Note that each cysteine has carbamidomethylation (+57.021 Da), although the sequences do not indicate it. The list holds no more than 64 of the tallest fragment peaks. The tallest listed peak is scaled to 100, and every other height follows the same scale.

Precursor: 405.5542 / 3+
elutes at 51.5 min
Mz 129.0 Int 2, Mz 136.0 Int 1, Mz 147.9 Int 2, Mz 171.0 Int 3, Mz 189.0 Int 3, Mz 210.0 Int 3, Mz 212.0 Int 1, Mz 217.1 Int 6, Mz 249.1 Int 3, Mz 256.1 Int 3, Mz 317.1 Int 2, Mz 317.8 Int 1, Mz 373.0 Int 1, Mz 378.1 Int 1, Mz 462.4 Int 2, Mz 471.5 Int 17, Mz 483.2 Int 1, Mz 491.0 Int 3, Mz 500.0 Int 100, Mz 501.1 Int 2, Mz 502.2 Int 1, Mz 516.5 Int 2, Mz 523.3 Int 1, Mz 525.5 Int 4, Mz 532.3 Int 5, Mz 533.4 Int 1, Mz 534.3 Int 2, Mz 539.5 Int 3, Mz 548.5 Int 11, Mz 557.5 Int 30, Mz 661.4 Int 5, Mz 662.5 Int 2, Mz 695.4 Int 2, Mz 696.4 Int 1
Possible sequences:
1. TDGPRLLRGTE - confident
Modifications: none; Monoisotopic mass: 1213.6415 Da; Precursor error: -0.6 ppm; Matched intensity: 77%; Bond coverage: 5 of 10; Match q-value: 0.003; Species: Schizosaccharomyces pombe; Termini: one end was not made by the enzyme
Peak identities:
Mz 129.0 Int 2 (?), Mz 136.0 Int 1 (?), Mz 147.9 Int 2 (y1), Mz 171.0 Int 3 (?), Mz 189.0 Int 3 (a2), Mz 210.0 Int 3 (?), Mz 212.0 Int 1 (?), Mz 217.1 Int 6 (b2), Mz 249.1 Int 3 (y2), Mz 256.1 Int 3 (b3-H2O), Mz 317.1 Int 2 (?), Mz 317.8 Int 1 (?), Mz 373.0 Int 1 (?), Mz 378.1 Int 1 (?), Mz 462.4 Int 2 (?), Mz 471.5 Int 17 (y8^2), Mz 483.2 Int 1 (?), Mz 491.0 Int 3 (?), Mz 500.0 Int 100 (y9^2), Mz 501.1 Int 2 (?), Mz 502.2 Int 1 (?), Mz 516.5 Int 2 (?), Mz 523.3 Int 1 (?), Mz 525.5 Int 4 (?), Mz 532.3 Int 5 (?), Mz 533.4 Int 1 (?), Mz 534.3 Int 2 (b10^2), Mz 539.5 Int 3 (?), Mz 548.5 Int 11 (y10-H2O^2), Mz 557.5 Int 30 (y10^2), Mz 661.4 Int 5 (?), Mz 662.5 Int 2 (?), Mz 695.4 Int 2 (?), Mz 696.4 Int 1 (?)

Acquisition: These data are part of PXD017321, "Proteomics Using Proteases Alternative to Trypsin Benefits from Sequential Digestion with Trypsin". The sample material stems from Schizosaccharomyces pombe OY26. Instrument used: LTQ Orbitrap Elite. Fragmentation used: CID. Fragment m/z values are accurate only to about 0.5.